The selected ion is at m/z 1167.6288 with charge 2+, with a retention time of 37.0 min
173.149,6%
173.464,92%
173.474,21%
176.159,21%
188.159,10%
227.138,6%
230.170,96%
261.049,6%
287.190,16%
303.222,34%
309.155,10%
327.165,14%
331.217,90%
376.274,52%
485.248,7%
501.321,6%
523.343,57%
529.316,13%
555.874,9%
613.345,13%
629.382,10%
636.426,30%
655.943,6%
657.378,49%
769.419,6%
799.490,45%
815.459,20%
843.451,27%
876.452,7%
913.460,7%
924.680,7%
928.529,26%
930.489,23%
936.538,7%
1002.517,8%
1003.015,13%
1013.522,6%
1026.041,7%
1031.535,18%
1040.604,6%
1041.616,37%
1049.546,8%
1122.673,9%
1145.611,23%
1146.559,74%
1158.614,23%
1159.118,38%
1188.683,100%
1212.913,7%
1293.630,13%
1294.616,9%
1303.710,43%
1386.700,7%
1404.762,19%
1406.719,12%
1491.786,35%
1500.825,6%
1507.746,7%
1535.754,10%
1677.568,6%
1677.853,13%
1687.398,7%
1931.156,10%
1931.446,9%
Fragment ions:
376.27 y1
523.34 y2
636.43 y3
799.49 y4
928.53 y5
1041.62 y6
1188.68 y7
1303.71 y8
1404.76 y9
1491.79 y10
1677.85 y11
1002.52 y14^2+
331.22 b1
529.32 b3
657.38 b4
843.45 b5
930.49 b6
1031.54 b7
1146.56 b8
1293.63 b9
1406.72 b10
1535.75 b11
913.46 b6-NH3
1013.52 b7-H2O
303.22 a1
501.32 a3
629.38 a4
815.46 a5
1158.61 precursor-H2O^2+
1159.12 precursor-NH3^2+
309.16 int(PTQ-H2O)
327.17 int(PTQ)
230.17 whole tag
1003.02 y14^2+ iso1
Interpretation: [TMT6plex]-TPTQWSTN[Deamidated]FLEYLFK[TMT6plex]
Reliability: good, 90%
Other contenders: none in contention
PTMs: a TMT 6/10/11-plex tag on the N-terminus, deamidation on N8 and a TMT 6/10/11-plex tag on K15
Bonds covered: 13 of 14
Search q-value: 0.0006
Species: Chaetomium thermophilum
Observed mass: 2333.243 Da

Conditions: organism=Thermochaetoides thermophila. Recorded for this sample: strain: CGMCC 3.17990; material: mycelium; medium: CCM medium; time: 3 days growth; temperature: 30, 50 and 55 °C mixed in one TMT set; fraction: 16. Digestion was done with trypsin. Spectra were acquired by HCD fragmentation; the instrument was Q Exactive Plus.